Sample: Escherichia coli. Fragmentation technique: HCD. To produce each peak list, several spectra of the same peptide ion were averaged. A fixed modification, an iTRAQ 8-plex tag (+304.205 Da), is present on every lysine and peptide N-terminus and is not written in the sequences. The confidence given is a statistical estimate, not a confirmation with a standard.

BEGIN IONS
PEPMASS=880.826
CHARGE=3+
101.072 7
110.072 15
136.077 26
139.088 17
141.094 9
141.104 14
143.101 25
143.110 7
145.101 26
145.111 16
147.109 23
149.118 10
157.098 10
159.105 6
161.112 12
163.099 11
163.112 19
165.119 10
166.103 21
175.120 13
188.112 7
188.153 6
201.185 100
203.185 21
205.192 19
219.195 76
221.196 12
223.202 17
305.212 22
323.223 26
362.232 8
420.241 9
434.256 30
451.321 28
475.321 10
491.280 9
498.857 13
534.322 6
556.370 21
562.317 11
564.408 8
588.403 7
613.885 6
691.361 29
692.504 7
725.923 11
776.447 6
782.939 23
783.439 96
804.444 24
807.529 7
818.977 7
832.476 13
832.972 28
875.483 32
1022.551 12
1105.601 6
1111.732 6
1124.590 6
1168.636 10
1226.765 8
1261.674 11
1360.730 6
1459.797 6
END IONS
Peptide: EGAELAFTYQN[Deamidated]DKLK, 99%
Intensity explained: 27%; From protein: Enoyl-[acyl-carrier-protein] reductase [NADH] FabI (fabI, P0AEK4); Position in protein: 31-45; Taxon: Escherichia coli; Residues the ladder does not order: T8-Q10
Peak assignments:
ion	m/z
y1	451.321
y2	564.408
y3++	498.857
y4	1111.732
y4++	556.370
y5	1226.765
y5++	613.885
b1	434.256
b2	491.280
b3	562.317
b4	691.361
b5	804.444
b6	875.483
b7	1022.551
a3	534.322
a5	776.447
Imm-Q	101.072
Imm-Y	136.077
cleaved tag	305.212